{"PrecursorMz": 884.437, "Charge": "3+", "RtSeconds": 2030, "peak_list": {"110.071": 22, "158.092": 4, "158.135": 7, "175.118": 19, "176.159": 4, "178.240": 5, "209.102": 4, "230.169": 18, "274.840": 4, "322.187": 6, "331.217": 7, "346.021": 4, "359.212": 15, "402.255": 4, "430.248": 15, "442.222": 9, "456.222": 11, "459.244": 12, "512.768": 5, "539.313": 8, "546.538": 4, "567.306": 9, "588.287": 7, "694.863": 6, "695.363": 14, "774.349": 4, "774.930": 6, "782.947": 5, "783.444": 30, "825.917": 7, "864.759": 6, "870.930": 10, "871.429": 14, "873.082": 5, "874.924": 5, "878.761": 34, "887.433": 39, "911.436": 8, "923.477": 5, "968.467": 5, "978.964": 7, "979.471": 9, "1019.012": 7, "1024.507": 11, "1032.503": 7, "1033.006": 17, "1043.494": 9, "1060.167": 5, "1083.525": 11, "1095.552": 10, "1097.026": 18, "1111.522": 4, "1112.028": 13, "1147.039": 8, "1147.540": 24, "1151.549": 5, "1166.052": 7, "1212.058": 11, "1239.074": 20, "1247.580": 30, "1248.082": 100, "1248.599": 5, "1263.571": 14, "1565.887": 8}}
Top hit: [+229.1629]-EAHQSEIAHRFNDLGEEHFR
Probability: 99%
Theoretical neutral mass: 2650.2840 Da | Intensity explained: 52% | Bonds covered: 14 of 19 | Protein's organism: Felis catus | Precursor neutral mass: 2650.289 Da
Peak identities:
887.433 y7
878.761 precursor-NH3(3+)
110.071 imm H
175.118 y1
230.169 whole tag
1097.026 b17(2+)
1033.006 b16(2+) 13C
430.248 b2
359.212 b1
1263.571 y10
871.429 y14(2+) 13C
695.363 b4
459.244 y3
456.222 b6(2+)
870.930 y14(2+)
1095.552 b8
567.306 b3
979.471 y16(2+) 13C
442.222 y3-NH3
1147.039 y19(2+)
539.313 a3
911.436 b6
588.287 y4
331.217 a1
1032.503 b16(2+)
978.964 y16(2+)
322.187 y2
694.863 b10(2+)
512.768 b7(2+)
774.349 y6
1111.522 y18(2+)
209.102 internal AH
158.092 y1-NH3
402.255 a2

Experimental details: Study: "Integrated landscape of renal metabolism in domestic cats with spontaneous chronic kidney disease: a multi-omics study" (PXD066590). The sample was taken from Felis catus. Peptides were generated by digestion with trypsin. Acquisition was done on Orbitrap Fusion Lumos.